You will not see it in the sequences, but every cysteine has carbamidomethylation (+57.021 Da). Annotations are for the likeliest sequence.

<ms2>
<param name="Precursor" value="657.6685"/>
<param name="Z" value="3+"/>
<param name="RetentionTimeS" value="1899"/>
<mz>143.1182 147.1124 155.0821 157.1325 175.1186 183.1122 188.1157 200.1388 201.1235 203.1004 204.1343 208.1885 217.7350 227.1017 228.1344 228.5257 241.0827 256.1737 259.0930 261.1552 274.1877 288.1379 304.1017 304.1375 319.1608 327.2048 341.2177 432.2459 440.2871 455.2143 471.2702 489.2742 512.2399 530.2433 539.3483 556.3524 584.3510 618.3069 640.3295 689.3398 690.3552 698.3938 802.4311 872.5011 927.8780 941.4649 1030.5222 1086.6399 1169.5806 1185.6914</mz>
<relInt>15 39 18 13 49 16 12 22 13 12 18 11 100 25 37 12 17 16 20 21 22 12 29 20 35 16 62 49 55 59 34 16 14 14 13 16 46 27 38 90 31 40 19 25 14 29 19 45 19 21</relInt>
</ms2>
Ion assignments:
y_1: 147.11
y_4: 489.27
y_5: 618.31
y_6: 689.34
y_7: 802.43
y_9: 1030.52
b_4: 471.27
b_5: 584.35
b_6: 698.39
b_8: 941.46
b_10: 1169.58
a_5: 556.35
Best match: RLSNLNQDNNLAEDNLK
Match confidence: high, 99%
Not ruled out: none
Modifications: none; Elemental formula: C80H135N27O31; Theoretical neutral mass: 1969.9817 Da; Precursor mass error: +1.0 ppm; Matched intensity: 28%; Cleavages seen: 9 of 16; Neutral mass: 1969.984 Da; Order not fixed by the main ion series: R1-N4, Q7-D8, D14-L16

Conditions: The sample was sourced from Bos taurus. The sample: material: anterior pituitary; time: 21 weeks of age. Proteins were proteolysed with trypsin. The mass spectrometer used was Q Exactive HF, with HCD as the fragmentation method.